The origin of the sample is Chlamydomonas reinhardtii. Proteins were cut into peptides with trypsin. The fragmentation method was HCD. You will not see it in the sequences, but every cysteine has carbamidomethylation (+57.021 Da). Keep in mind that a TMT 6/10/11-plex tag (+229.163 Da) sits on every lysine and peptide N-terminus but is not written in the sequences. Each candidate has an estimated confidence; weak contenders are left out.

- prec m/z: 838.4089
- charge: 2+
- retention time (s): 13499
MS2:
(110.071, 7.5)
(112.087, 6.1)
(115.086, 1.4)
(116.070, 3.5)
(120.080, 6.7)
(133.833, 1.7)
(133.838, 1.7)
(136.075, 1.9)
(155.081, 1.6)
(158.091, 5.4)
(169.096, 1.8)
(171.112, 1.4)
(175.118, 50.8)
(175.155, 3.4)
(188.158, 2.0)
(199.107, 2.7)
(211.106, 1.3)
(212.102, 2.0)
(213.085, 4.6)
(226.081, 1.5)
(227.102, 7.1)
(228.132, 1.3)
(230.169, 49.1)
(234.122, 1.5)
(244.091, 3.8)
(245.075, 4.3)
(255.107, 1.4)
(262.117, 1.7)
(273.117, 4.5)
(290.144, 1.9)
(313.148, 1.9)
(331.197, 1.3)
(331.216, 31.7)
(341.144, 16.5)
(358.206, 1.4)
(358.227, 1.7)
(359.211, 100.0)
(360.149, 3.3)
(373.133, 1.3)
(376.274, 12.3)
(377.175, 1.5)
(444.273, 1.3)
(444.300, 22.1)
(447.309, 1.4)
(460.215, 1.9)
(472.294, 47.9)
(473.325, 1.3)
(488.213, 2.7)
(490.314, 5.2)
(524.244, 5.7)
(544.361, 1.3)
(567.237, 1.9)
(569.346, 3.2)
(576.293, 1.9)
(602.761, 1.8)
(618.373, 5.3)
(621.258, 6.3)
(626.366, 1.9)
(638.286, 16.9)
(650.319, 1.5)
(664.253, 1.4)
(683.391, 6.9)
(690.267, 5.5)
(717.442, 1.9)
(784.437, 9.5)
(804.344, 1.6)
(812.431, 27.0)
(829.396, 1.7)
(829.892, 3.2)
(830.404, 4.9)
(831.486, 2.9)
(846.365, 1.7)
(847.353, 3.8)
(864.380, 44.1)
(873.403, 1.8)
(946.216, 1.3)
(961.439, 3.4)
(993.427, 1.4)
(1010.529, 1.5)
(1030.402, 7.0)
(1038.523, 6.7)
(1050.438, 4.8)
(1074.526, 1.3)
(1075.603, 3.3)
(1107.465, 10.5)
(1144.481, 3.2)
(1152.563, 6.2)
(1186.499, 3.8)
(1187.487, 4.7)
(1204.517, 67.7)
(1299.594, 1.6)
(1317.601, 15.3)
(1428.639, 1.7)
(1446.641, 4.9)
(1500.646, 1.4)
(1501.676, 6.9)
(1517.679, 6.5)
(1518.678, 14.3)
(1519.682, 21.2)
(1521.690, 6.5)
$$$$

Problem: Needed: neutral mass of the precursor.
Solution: The m/z less the proton mass (1.00728), all multiplied by 2, is 1674.803 Da.

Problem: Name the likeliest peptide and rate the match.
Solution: ELPGGEPENFSDR
Confidence: 99%

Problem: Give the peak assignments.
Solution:
- imm(R-NH3), 112.087
- imm(F), 120.080
- int. PG, 155.081
- y1-NH3+, 158.091
- y1+, 175.118
- int. EP-CO, 199.107
- int. PGG, 212.102
- int. EN-H2O, 226.081
- int. EP, 227.102
- intact tag, 230.169
- int. NF-CO, 234.122
- int. EN, 244.091
- int. NF, 262.117
- y2-NH3+, 273.117
- y2+, 290.144
- a1+, 331.216
- int. PEN, 341.144
- b1+, 359.211
- y3-NH3+, 360.149
- y3+, 377.175
- a2+, 444.300
- b2+, 472.294
- y8-H2O++, 488.213
- y4+, 524.244
- int. PGGEPE, 567.237
- b3+, 569.346
- y11++, 602.761
- y5-NH3+, 621.258
- b4+, 626.366
- y5+, 638.286
- b5+, 683.391
- int. PENFSD, 690.267
- a6+, 784.437
- b6+, 812.431
- precursor-H2O++, 829.396
- precursor-NH3++, 829.892
- y7-H2O+, 846.365
- y7-NH3+, 847.353
- y7+, 864.380
- y8+, 993.427
- a8+, 1010.529
- b8+, 1038.523
- y9+, 1050.438
- y10+, 1107.465
- b9+, 1152.563
- y11-H2O+, 1186.499
- y11-NH3+, 1187.487
- y11+, 1204.517
- y12-H2O+, 1299.594
- y12+, 1317.601